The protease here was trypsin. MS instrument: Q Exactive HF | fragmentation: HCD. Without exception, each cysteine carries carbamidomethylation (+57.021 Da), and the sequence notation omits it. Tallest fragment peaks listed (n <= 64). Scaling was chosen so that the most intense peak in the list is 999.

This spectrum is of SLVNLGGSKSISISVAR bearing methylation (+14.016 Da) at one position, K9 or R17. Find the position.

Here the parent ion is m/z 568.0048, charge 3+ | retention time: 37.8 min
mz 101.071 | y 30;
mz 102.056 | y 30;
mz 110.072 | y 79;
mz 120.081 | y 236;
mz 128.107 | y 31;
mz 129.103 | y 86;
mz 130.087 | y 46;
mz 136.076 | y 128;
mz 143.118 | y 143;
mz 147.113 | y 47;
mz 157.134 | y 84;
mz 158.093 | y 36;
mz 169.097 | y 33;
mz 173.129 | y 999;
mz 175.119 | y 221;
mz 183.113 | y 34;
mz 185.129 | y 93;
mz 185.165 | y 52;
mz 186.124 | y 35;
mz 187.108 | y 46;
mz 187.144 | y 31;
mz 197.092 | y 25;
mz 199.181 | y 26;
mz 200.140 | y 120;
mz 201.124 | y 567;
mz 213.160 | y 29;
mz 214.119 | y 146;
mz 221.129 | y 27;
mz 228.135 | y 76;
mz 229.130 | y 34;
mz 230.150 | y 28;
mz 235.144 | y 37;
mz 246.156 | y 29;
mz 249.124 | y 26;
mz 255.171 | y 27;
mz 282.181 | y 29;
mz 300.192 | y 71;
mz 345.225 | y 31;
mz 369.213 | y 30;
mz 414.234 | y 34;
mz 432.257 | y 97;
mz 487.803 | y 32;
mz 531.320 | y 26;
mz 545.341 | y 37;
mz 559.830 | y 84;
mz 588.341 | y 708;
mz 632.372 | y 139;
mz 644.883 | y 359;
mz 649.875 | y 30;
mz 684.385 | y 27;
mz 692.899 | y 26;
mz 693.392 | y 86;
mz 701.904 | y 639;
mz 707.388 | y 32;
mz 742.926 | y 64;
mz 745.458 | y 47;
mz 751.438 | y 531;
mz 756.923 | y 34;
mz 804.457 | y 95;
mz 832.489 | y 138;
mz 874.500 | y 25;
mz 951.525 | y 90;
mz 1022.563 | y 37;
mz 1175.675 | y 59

There is a fit between y(1) at 175.119, y(6) at 632.372 and y(8) at 832.489 and K9, and none between y(1) at 175.119, y(6) at 632.372 and y(8) at 832.489 and R17. Site = K9; peptide = SLVNLGGSK(me)SISISVAR.

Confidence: high
What each peak is:
158.093	y(1)-NH3
169.097	internal SV-H2O
173.129	a(2)
175.119	y(1)
183.113	b(2)-H2O
185.165	internal LV-CO
186.124	internal VN-CO
187.108	internal SV
200.140	internal NL-CO
201.124	b(2)
213.160	internal LV
214.119	internal VN
228.135	internal NL
229.130	y(2)-NH3
230.150	internal SK(me)
246.156	y(2)
282.181	b(3)-H2O
300.192	b(3)
345.225	y(3)
414.234	b(4)
432.257	y(4)
487.803	y(9)++
531.320	y(10)++
545.341	y(5)
559.830	y(11)++
588.341	y(12)++
632.372	y(6)
644.883	y(13)++
692.899	y(14)-H2O++
693.392	y(14)-NH3++
701.904	y(14)++
742.926	y(15)-NH3++
745.458	y(7)
751.438	y(15)++
832.489	y(8)
1175.675	y(12)